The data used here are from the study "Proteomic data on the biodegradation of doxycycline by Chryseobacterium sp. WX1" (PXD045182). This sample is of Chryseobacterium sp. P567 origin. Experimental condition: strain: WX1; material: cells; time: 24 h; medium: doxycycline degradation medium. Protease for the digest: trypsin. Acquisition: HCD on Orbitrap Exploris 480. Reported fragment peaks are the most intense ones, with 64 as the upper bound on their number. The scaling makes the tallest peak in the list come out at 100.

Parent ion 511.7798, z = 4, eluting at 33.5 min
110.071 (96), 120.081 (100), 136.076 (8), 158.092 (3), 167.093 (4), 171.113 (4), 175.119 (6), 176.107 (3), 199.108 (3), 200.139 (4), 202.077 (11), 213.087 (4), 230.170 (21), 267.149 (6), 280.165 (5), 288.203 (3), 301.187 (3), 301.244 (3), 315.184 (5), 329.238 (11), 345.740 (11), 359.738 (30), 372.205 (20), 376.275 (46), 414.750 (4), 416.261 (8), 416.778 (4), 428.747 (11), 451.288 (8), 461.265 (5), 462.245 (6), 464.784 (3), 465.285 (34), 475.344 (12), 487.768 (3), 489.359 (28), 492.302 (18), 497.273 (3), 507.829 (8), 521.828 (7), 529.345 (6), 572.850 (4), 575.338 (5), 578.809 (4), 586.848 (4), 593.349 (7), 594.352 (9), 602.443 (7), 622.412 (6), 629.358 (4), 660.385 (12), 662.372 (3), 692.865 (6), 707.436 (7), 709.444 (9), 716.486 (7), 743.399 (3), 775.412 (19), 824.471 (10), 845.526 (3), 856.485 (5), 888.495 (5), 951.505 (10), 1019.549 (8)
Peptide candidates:
1. [+229.1629]-VYHNLYHIDMIQLR (prob. 0.99)
Modifications: a TMT 6/10/11-plex tag on the N-terminus
Monoisotopic mass: 2043.0927 Da
Bonds covered: 13 of 13
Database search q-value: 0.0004
Specificity: one end was not made by the enzyme
Stretches of unproven order: none
Peak assignments:
110.071 96 imm H
120.081 100 none
136.076 8 imm Y
158.092 3 y1-NH3
167.093 4 none
171.113 4 none
175.119 6 y1
176.107 3 none
199.108 3 none
200.139 4 none
202.077 11 none
213.087 4 none
230.170 21 cleaved tag
267.149 6 none
280.165 5 none
288.203 3 y2
301.187 3 none
301.244 3 a1
315.184 5 b3++
329.238 11 b1
345.740 11 none
359.738 30 none
372.205 20 b4++
376.275 46 none
414.750 4 none
416.261 8 y3
416.778 4 none
428.747 11 b5++
451.288 8 none
461.265 5 none
462.245 6 b9+++
464.784 3 none
465.285 34 none
475.344 12 none
487.768 3 none
489.359 28 none
492.302 18 b2
497.273 3 none
507.829 8 none
521.828 7 none
529.345 6 y4
572.850 4 none
575.338 5 none
578.809 4 b7++
586.848 4 none
593.349 7 none
594.352 9 none
602.443 7 none
622.412 6 none
629.358 4 b3
660.385 12 y5
662.372 3 none
692.865 6 b9++
707.436 7 none
709.444 9 none
716.486 7 none
743.399 3 b4
775.412 19 y6
824.471 10 none
845.526 3 none
856.485 5 b5
888.495 5 y7
951.505 10 none
1019.549 8 b6